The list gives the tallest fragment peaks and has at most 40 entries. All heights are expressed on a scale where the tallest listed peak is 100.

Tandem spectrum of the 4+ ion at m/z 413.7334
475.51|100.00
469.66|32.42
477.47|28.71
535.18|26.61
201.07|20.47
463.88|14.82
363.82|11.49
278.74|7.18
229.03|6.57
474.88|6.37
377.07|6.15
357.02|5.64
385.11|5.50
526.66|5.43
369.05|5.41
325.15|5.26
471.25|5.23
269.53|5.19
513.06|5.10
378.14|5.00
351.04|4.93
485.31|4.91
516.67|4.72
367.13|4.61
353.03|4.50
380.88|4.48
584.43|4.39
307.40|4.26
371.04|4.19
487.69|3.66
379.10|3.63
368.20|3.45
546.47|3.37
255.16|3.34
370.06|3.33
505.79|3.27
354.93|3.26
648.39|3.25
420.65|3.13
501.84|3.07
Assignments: 363.82 is y6++ | 477.47 is y8++ | 535.18 is y9++ | 475.51 is y12+++ | 229.03 is b2 | 485.31 is b4 | 463.88 is b8++ | 201.07 is a2
Candidate sequences:
1. DIKQVDNLLHNKSK (confident)
Mods: none | Theoretical neutral mass: 1650.9053 Da | Matched intensity: 55% | Bond coverage: 5 of 13 | Protein's organism: Schizosaccharomyces pombe | Neutral mass: 1650.904 Da | Residues whose order the peaks leave open: D1-I2, K3-Q4, N7-L8, L9-K14

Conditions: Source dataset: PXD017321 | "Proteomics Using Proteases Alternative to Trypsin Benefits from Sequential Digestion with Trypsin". The sample was obtained from Schizosaccharomyces pombe OY26. Recorded for this sample: strain: oy26; material: whole cell lysate; extract: in-gel digest with AspN. Digested with Asp-N. How were the spectra acquired? On LTQ Orbitrap Elite, using CID. Fragment m/z values are accurate only to about 0.5.